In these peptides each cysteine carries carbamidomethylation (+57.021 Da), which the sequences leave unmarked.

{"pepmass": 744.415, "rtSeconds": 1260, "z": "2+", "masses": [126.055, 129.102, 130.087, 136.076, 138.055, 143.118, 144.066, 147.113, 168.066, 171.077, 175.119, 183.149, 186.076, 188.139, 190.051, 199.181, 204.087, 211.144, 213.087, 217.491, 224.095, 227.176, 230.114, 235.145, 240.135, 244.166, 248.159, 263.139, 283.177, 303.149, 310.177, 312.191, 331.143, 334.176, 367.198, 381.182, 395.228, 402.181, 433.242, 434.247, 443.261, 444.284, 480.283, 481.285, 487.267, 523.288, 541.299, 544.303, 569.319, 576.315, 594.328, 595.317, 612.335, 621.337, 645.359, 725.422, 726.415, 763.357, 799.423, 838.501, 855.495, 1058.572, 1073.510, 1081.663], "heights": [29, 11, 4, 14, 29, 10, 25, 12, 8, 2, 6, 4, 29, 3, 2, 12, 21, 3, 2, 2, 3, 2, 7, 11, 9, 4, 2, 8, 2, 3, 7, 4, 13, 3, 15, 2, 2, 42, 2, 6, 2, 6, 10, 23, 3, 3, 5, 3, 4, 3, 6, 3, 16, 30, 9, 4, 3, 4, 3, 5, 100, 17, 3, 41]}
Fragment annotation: y1 +K at 147.11, y2 +P at 244.17, y4 +QA at 443.26, y6 +TT at 645.36, y8 +PL at 855.50, b2 +LI at 227.18, b8 at 838.50, y1-H2O at 129.10, y1-NH3 at 130.09, a2 at 199.18, oxonium HexNAc fragment at 138.06, oxonium HexNAc fragment at 144.07, oxonium HexNAc-2H2O at 168.07, oxonium HexNAc-H2O at 186.08, oxonium HexNAc at 204.09, Y0 at 1081.66, internal IP-CO at 183.15, internal IP at 211.14, internal TQ at 230.11, internal PLT at 312.19, internal PLTTQ at 541.30, internal PLTTQA at 612.34
Ranking:
1) LIPLTTQAPK and O-linked sugar of composition HexNAc2 (+406.159 Da), position not fixed by the fragments 90%
Neutral mass: 1486.815 Da

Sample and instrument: The sample originates from Mus musculus. The study asks whether intra-articular senolytic treatment (UBX0101, a p53/MDM2 interaction inhibitor) changes oxidative post-translational modifications (advanced glycation and lipoxidation end products) and protein abundance in knee joint cartilage of young and aged mice with surgically induced osteoarthritis. Young (10 week) and aged (19 month) male mice received anterior cruciate ligament transection and then vehicle or UBX0101 injections, and cartilage proteins were analysed by label-free proteomics. Sample details: strain: C57BL/6; material: knee joint cartilage; health: osteoarthritis (anterior cruciate ligament transection). Digested with trypsin. Mass spectrometer used: Q Exactive HF.